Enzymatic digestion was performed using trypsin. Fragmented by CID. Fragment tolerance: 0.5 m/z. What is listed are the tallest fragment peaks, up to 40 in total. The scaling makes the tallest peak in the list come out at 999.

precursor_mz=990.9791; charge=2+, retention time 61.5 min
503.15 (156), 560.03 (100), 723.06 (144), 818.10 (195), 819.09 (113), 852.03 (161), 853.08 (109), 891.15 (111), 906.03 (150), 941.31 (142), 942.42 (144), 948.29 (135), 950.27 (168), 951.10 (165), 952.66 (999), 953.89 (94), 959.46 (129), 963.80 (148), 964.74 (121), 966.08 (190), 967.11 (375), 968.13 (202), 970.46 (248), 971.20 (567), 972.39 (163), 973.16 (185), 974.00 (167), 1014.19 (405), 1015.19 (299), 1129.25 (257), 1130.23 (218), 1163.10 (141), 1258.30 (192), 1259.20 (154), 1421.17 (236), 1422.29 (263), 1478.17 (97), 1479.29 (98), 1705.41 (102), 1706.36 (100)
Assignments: 503.15 is y4, 818.10 is y7 +TDV, 1014.19 is y9 +PV, 1129.25 is y10 +D, 1258.30 is y11 +E, 560.03 is b5, 723.06 is b6 +Y, 852.03 is b7 +E, 967.11 is b8 +D, 1163.10 is b10 +PV, 1705.41 is b15, 819.09 is y7 isotope, 853.08 is b7 isotope, 968.13 is b8 isotope, 1015.19 is y9 isotope, 1130.23 is y10 isotope, 1259.20 is y11 isotope, 1706.36 is b15 isotope
Ranking: {"GIEM[Oxidation]IYEDPVTDVNIEK": "high, 99%"}
Monoisotopic mass: 1979.9398 Da
Share of listed intensity explained: 42%
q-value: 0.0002